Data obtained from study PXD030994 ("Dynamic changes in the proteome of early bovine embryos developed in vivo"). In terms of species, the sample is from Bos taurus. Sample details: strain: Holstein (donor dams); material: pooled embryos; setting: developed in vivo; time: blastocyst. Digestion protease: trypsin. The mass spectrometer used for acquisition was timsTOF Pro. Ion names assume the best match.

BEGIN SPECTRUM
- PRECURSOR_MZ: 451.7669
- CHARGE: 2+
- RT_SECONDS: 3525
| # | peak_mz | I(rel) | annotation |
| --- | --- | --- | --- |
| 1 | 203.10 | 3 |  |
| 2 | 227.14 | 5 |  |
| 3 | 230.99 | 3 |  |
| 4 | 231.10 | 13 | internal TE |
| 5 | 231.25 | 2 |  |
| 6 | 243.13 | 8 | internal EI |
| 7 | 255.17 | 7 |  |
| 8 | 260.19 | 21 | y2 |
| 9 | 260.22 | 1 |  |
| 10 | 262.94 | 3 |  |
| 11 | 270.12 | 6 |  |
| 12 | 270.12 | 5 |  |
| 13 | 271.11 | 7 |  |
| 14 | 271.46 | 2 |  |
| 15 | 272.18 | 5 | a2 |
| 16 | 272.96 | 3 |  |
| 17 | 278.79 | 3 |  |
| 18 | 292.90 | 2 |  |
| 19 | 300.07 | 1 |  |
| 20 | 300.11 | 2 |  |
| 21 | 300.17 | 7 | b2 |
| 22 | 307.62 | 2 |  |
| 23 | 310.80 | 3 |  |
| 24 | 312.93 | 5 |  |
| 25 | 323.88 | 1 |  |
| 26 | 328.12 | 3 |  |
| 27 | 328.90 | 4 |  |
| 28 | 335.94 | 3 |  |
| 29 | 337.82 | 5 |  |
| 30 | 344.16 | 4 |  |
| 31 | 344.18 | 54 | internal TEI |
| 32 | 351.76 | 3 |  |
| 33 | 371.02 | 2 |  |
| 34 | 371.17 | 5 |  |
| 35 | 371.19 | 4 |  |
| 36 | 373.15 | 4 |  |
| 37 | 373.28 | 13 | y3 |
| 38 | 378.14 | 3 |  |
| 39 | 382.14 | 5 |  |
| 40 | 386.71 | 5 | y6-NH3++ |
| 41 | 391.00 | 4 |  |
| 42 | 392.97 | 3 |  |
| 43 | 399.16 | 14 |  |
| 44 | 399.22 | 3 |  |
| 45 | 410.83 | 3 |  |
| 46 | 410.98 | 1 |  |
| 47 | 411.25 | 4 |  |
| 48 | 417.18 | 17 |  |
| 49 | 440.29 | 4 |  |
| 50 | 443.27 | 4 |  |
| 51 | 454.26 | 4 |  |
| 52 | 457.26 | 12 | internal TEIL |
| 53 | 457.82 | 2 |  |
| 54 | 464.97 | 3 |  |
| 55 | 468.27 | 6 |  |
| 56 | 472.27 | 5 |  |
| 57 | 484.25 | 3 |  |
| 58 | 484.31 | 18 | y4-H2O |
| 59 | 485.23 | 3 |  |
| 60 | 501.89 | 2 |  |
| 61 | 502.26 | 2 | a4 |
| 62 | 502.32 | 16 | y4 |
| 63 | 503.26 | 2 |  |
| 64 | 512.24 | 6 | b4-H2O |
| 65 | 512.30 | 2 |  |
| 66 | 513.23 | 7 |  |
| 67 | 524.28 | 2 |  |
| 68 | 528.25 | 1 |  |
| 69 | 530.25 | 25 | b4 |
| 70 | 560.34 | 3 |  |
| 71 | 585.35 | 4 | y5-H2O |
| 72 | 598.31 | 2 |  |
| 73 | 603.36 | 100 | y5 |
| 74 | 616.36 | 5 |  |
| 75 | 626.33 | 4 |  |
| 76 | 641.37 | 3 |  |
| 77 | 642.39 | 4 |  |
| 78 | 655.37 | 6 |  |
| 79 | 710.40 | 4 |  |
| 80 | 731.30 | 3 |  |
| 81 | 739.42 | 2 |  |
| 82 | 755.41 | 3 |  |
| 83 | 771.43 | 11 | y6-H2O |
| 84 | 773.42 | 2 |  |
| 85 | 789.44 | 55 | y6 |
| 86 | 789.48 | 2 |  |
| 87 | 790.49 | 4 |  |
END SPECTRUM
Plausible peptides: {"LWTEILK": 0.99}
Mods: none
Theoretical neutral mass: 901.5273 Da
Intensity explained: 59%
Bond coverage: 5 of 6
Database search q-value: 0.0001
Protein's organism: Bos taurus
Order not fixed by the main ion series: L6-K7